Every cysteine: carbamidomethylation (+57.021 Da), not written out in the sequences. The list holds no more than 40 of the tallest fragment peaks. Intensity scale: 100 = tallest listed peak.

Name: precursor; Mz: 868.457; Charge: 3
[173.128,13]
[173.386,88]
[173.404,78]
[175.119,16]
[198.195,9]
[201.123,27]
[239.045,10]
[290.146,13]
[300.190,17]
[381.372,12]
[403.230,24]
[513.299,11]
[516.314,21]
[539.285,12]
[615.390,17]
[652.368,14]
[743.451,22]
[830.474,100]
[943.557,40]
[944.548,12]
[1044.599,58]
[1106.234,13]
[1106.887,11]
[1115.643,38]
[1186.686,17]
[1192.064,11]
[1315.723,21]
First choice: SIVTSSIGANTQEEAATLSQVLLDR - confident
PTMs: none
Molecular formula: C109H187N31O42
Backbone bonds with an ion: 14 of 24
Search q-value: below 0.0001
Organism: Ferrimicrobium acidiphilum
Measured neutral mass: 2602.349 Da
Peptide ends: one end was not made by the enzyme
Order not shown by the fragments: S1-I2, T4-E13
Peak labels: 830.474: y7; 1044.599: y9; 943.557: y8; 1115.643: y10; 201.123: b2; 403.230: y3; 743.451: y6; 516.314: y4; 1315.723: y12; 615.390: y5; 1186.686: y11; 300.190: b3; 175.119: y1; 290.146: y2; 173.128: a2

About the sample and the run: Organism(s): Ferrimicrobium acidiphilum DSM 19497. Recorded for this sample: run type: fraction series; strain: DSM 19497; material: cells; fraction: basic reverse phase fraction 11. Digested with trypsin. Instrument used: Orbitrap Fusion. Fragmentation used: HCD.